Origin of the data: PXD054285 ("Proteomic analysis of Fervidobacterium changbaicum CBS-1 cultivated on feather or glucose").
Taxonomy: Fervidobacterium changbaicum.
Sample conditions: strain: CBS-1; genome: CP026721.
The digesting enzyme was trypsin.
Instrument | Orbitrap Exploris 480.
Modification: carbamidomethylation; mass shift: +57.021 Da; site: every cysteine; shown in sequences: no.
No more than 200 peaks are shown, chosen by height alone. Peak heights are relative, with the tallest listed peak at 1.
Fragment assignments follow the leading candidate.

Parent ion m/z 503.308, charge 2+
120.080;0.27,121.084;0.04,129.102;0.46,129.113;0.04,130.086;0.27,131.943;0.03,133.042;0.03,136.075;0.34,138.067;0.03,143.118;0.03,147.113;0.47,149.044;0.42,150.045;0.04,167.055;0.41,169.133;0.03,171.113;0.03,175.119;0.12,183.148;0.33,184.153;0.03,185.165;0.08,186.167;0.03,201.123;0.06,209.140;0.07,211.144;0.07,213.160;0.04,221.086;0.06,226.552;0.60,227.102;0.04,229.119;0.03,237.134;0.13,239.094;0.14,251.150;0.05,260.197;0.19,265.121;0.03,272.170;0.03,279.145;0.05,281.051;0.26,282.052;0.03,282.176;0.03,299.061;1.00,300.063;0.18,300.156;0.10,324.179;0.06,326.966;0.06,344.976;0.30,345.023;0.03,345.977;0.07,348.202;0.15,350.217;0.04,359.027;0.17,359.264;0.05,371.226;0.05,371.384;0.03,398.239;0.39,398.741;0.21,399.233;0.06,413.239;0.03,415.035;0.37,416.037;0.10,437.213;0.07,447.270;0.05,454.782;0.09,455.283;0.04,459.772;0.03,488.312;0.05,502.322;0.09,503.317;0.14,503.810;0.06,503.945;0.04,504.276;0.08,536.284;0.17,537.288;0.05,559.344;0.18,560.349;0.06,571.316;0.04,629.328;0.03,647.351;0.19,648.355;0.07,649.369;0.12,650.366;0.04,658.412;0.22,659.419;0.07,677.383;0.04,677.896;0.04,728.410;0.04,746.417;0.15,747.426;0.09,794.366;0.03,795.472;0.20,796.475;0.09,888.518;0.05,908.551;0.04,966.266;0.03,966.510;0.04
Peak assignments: y1-H2O (129.10) | y1-NH3 (130.09) | y1 (147.11) | a2 (183.15) | a2 13C (184.15) | b2 (211.14) | y2 (260.20) | internal-VAE (300.16) | b6++ (324.18) | b3 (348.20) | internal-LHV (350.22) | y3 (359.26) | y7++ (398.24) | y7++ 13C (398.74) | internal-AEVI (413.24) | internal-HVAE (437.21) | b4 (447.27) | y8++ (454.78) | y8++ 13C (455.28) | y4 (488.31) | y5 (559.34) | y5 13C (560.35) | b6 (647.35) | b6 13C (648.36) | y6 (658.41) | y6 13C (659.42) | b7-H2O (728.41) | b7 (746.42) | b7 13C (747.43) | y7 (795.47) | y7 13C (796.48) | y8 (908.55)
Rank 1: PLHVAEVIK
Confidence: 99%
Other candidates: none close
Chemical formula: C47H80N12O12 | Calculated mass: 1004.6019 Da | Intensity explained: 39% | Bond coverage: 8 of 8 | Termini: one end was not made by the enzyme | Order not shown by the fragments: none